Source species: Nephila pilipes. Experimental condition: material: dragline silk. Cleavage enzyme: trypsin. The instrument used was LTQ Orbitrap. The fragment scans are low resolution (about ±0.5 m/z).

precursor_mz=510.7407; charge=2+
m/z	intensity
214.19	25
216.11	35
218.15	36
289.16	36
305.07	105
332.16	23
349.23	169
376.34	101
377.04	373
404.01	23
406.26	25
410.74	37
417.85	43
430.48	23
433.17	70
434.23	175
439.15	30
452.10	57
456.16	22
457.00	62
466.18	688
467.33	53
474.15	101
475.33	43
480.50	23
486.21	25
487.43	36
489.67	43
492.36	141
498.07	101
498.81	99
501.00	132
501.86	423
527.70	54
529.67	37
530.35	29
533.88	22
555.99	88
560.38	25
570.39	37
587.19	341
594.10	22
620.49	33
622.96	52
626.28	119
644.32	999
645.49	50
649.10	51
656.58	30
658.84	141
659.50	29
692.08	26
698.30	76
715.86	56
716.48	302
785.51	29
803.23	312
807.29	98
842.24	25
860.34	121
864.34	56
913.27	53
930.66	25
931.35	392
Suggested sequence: GVGYGPGGASGAA (0.99)
Mods: none
Elemental formula: C43H65N13O16
Monoisotopic mass: 1019.4672 Da
Error: -0.4 ppm
Matched intensity: 63%
Protein's organism: Nephila pilipes
Specificity: one end was not made by the enzyme
Assignments:
214.19	25	b3
216.11	35	unknown
218.15	36	y3
289.16	36	unknown
305.07	105	y4
332.16	23	unknown
349.23	169	a4
376.34	101	y5
377.04	373	b4
404.01	23	unknown
406.26	25	a5
410.74	37	unknown
417.85	43	unknown
430.48	23	unknown
433.17	70	y6
434.23	175	b5
439.15	30	unknown
452.10	57	unknown
456.16	22	unknown
457.00	62	unknown
466.18	688	unknown
467.33	53	unknown
474.15	101	unknown
475.33	43	unknown
480.50	23	unknown
486.21	25	unknown
487.43	36	unknown
489.67	43	unknown
492.36	141	unknown
498.07	101	unknown
498.81	99	unknown
501.00	132	unknown
501.86	423	precursor-H2O 2+
527.70	54	unknown
529.67	37	unknown
530.35	29	unknown
533.88	22	unknown
555.99	88	unknown
560.38	25	unknown
570.39	37	unknown
587.19	341	y8
594.10	22	unknown
620.49	33	unknown
622.96	52	unknown
626.28	119	y9-H2O
644.32	999	y9
645.49	50	y9 isotope
649.10	51	unknown
656.58	30	unknown
658.84	141	unknown
659.50	29	unknown
692.08	26	unknown
698.30	76	b9-H2O
715.86	56	unknown
716.48	302	b9
785.51	29	unknown
803.23	312	b10
807.29	98	y10
842.24	25	b11-H2O
860.34	121	b11
864.34	56	y11
913.27	53	b12-H2O
930.66	25	unknown
931.35	392	b12